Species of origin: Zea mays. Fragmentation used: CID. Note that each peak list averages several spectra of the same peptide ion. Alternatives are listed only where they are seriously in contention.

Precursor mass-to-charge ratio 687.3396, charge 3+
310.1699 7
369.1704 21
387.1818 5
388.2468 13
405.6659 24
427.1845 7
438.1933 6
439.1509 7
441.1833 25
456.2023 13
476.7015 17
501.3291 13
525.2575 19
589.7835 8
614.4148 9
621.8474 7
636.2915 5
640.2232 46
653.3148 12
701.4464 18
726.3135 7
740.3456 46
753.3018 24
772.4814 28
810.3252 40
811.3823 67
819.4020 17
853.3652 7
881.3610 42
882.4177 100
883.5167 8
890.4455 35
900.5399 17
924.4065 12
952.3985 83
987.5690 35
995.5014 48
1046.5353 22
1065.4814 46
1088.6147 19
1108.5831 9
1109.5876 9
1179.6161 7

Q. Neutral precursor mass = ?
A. Neutral mass = 3 × (m/z − 1.00728) = 2058.997 Da.

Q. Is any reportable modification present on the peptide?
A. No, nothing to report.

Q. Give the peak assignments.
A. y2 at 310.17, y4 at 525.26, y5 at 653.31, y6 at 740.35, y7 at 811.38, y8 at 882.42, y9 at 995.50, y10 at 1108.58, y11 at 1179.62, b4 at 439.15, b7 at 640.22, b8 at 753.30, b9 at 810.33, b9^2 at 405.67, b10 at 881.36, b10^2 at 441.18, b11 at 952.40, b11^2 at 476.70, b12 at 1065.48, b13^2 at 589.78, y5-NH3 at 636.29, a10 at 853.37, a11 at 924.41, y10+i at 1109.59

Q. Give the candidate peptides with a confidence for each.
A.
- HADDGSGIGAALIAASQSQYK	firm

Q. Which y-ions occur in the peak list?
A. y2, y4, y5, y6, y7, y8, y9, y10 and y11.

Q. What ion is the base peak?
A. mz=882.4177; ion=y8; description=the last 8 residues (AASQSQYK), charge 1+

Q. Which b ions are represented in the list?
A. b4, b7, b8, b9, b10, b11, b12 and b13.